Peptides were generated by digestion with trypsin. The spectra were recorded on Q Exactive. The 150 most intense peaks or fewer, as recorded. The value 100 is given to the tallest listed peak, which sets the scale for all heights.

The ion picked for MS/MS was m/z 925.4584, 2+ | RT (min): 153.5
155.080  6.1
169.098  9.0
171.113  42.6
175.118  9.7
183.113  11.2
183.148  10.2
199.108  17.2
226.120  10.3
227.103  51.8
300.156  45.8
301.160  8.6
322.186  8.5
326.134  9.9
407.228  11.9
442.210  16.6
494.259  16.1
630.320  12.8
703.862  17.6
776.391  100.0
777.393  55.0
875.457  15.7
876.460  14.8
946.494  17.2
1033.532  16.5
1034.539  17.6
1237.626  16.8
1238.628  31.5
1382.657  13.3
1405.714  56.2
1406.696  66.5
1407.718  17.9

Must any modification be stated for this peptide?
No, nothing to report.

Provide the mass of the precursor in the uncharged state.
1848.902 Da, calculated as (m/z − 1.00728) × 2.

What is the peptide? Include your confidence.
FAPEPAGFSAVPVEEFR, high, 99%

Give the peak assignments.
y1 at 175.118 | internal PAG at 226.120 | y2 at 322.186 | y6 at 776.391 | y6 isotope at 777.393 | y7 at 875.457 | y7 isotope at 876.460 | y8 at 946.494 | y9 at 1033.532 | y9 isotope at 1034.539 | y11 at 1237.626 | y13 at 1405.714

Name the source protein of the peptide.
Haem-oxygenase-associated N-terminal helices domain-containing protein (PA3519, Q9HY90), residues 106 to 122.

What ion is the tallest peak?
m/z 776.391 corresponds to y6, i.e. the last 6 residues (PVEEFR), charge 1+.